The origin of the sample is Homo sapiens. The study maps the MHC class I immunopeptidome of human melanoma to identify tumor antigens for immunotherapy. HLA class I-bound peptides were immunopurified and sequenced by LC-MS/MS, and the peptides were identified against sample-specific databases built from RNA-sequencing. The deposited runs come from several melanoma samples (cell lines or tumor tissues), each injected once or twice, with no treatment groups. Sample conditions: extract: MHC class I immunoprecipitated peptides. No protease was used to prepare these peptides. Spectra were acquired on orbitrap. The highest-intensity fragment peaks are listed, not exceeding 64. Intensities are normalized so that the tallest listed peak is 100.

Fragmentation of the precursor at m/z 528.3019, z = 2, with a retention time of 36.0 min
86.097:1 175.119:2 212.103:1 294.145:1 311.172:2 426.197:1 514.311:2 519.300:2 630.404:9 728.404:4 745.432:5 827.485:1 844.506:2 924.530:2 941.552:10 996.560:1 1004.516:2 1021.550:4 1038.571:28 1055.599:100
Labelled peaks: {"y1": 175.119, "b2": 212.103, "b3-NH3": 294.145, "b3": 311.172, "b4": 426.197, "y4-NH3": 514.311, "p-H2O^2": 519.300, "y5": 630.404, "y6-NH3": 728.404, "y6": 745.432, "y7": 844.506, "y8-NH3": 924.530, "y8": 941.552, "p": 1055.599}
Rank 1: NPVDVVRTR (99%)
Theoretical neutral mass: 1054.5883 Da; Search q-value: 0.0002; Order taken from the database: V5-T8